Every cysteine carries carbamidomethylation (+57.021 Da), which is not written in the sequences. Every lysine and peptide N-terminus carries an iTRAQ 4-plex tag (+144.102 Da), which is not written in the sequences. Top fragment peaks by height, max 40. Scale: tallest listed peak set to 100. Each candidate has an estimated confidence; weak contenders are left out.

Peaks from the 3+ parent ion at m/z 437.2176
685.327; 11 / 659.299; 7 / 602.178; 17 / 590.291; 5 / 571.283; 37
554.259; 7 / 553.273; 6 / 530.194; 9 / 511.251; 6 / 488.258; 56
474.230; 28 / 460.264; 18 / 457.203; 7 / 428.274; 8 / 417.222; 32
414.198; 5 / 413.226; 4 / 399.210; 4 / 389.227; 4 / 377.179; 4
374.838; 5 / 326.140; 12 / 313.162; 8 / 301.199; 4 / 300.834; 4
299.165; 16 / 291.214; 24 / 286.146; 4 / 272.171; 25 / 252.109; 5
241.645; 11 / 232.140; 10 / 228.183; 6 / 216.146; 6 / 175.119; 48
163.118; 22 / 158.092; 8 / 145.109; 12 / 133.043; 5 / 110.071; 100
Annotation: y1+ +R 175.119, y3+ +SD 377.179, y4+ +P 474.230, y5+ +P 571.283, y5++ 286.146, y6+ +N 685.327, b1+ +A 216.146, b3+ +SN 417.222, b4+ +A 488.258, b5++ +H 313.162, y1-NH3+ 158.092, y4-NH3+ 457.203, y5-H2O+ 553.273, y5-NH3+ 554.259, b3-H2O+ 399.210, a3+ 389.227, a4+ 460.264, HN internal 252.109, imm(H) 110.071, intact tag 145.109
Best hit: ASNAHNPPSDR - 99%
Mass error: +1.3 ppm; Share of listed intensity explained: 66%; Bond coverage: 8 of 10; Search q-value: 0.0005; Protein match: Monocarboxylate transporter 2 (Slc16a7, O70451); Protein positions: 468-478; Residues whose order the peaks leave open: S2-N3, S9-D10

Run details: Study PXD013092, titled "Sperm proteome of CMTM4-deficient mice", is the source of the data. Species sampled: Mus musculus. The sample: material: sperm; itraq mix: Cmtm4 knockout and wild type. Digestion was done with trypsin. What were the spectra measured on? Q Exactive.